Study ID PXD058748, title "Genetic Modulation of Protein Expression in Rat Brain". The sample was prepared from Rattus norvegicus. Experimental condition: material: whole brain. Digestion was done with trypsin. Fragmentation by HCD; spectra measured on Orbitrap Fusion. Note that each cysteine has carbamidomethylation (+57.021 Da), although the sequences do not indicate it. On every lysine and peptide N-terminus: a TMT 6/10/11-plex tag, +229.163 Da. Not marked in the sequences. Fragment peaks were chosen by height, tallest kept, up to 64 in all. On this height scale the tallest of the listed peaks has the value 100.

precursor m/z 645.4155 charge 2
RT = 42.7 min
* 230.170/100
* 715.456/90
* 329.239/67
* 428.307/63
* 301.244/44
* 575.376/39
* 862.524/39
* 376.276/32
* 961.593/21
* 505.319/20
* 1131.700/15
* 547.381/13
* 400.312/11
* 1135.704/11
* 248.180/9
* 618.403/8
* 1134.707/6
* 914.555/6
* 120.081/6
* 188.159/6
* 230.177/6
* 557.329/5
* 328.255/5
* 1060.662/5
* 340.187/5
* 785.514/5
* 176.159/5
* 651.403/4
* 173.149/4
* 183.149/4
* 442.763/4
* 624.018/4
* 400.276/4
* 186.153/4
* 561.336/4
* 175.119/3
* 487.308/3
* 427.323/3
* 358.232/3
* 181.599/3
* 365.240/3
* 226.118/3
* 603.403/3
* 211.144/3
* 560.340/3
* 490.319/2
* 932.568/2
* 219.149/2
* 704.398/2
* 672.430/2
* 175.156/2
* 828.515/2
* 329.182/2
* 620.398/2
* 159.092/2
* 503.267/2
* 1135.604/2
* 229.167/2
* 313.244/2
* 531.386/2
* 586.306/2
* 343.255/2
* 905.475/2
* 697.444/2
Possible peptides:
1. VVFPLEK, confident, 99%
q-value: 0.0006
Order not shown by the fragments: none
Peak annotations:
* 230.170/100 "whole tag"
* 715.456/90 "y4"
* 329.239/67 "b1"
* 428.307/63 "b2"
* 301.244/44 "a1"
* 575.376/39 "b3"
* 862.524/39 "y5"
* 376.276/32 "y1"
* 961.593/21 "y6"
* 505.319/20 "y2"
* 1131.700/15 "unassigned"
* 547.381/13 "a3"
* 400.312/11 "a2"
* 1135.704/11 "unassigned"
* 248.180/9 "unassigned"
* 618.403/8 "y3"
* 1134.707/6 "unassigned"
* 914.555/6 "b6"
* 120.081/6 "immonium F"
* 188.159/6 "unassigned"
* 230.177/6 "unassigned"
* 557.329/5 "unassigned"
* 328.255/5 "unassigned"
* 1060.662/5 "unassigned"
* 340.187/5 "PLE internal"
* 785.514/5 "b5"
* 176.159/5 "unassigned"
* 651.403/4 "unassigned"
* 173.149/4 "unassigned"
* 183.149/4 "PL-CO internal"
* 442.763/4 "unassigned"
* 624.018/4 "unassigned"
* 400.276/4 "unassigned"
* 186.153/4 "unassigned"
* 561.336/4 "unassigned"
* 175.119/3 "unassigned"
* 487.308/3 "y2-H2O"
* 427.323/3 "unassigned"
* 358.232/3 "y4++"
* 181.599/3 "unassigned"
* 365.240/3 "unassigned"
* 226.118/3 "unassigned"
* 603.403/3 "unassigned"
* 211.144/3 "PL internal"
* 560.340/3 "unassigned"
* 490.319/2 "unassigned"
* 932.568/2 "unassigned"
* 219.149/2 "unassigned"
* 704.398/2 "unassigned"
* 672.430/2 "b4"
* 175.156/2 "unassigned"
* 828.515/2 "unassigned"
* 329.182/2 "unassigned"
* 620.398/2 "unassigned"
* 159.092/2 "unassigned"
* 503.267/2 "unassigned"
* 1135.604/2 "unassigned"
* 229.167/2 "unassigned"
* 313.244/2 "unassigned"
* 531.386/2 "unassigned"
* 586.306/2 "unassigned"
* 343.255/2 "unassigned"
* 905.475/2 "unassigned"
* 697.444/2 "y4-H2O"